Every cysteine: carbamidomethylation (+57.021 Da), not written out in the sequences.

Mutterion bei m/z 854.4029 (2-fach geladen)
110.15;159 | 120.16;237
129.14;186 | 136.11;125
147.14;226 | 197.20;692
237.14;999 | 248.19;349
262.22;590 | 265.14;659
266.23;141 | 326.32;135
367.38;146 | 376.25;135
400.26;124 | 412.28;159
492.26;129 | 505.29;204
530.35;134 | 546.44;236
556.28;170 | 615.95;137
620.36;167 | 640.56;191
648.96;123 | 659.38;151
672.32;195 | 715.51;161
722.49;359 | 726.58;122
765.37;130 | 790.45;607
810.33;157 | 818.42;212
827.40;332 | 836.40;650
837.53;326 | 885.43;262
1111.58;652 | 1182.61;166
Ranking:
* TYFNAPEHKDEGATK (99%)
Modifications: none
Formula: C75H110N20O26
Calculated monoisotopic mass: 1706.7900 Da
Matched intensity: 48%
Bonds covered: 10 of 14
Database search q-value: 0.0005
Observed mass: 1706.791 Da
Peptide ends: one end was not made by the enzyme
Peak labels:
110.15;159 [Imm-H] | 120.16;237 [Imm-F]
129.14;186 [y(1)-H2O] | 136.11;125 [Imm-Y]
147.14;226 [y(1)] | 197.20;692 [unknown]
237.14;999 [a(2)] | 248.19;349 [y(2)]
262.22;590 [unknown] | 265.14;659 [b(2)]
266.23;141 [unknown] | 326.32;135 [unknown]
367.38;146 [unknown] | 376.25;135 [y(4)]
400.26;124 [unknown] | 412.28;159 [b(3)]
492.26;129 [unknown] | 505.29;204 [y(5)]
530.35;134 [unknown] | 546.44;236 [unknown]
556.28;170 [y(10)^2+] | 615.95;137 [unknown]
620.36;167 [y(6)] | 640.56;191 [unknown]
648.96;123 [y(12)^2+] | 659.38;151 [unknown]
672.32;195 [unknown] | 715.51;161 [unknown]
722.49;359 [y(13)^2+] | 726.58;122 [unknown]
765.37;130 [unknown] | 790.45;607 [unknown]
810.33;157 [unknown] | 818.42;212 [unknown]
827.40;332 [unknown] | 836.40;650 [unknown]
837.53;326 [unknown] | 885.43;262 [y(8)]
1111.58;652 [y(10)] | 1182.61;166 [y(11)]

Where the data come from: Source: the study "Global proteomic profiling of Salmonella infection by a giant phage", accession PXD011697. The sample was digested using trypsin. Spectrometer: Orbitrap Fusion Lumos. Expect fragment mass errors of up to 0.5 m/z.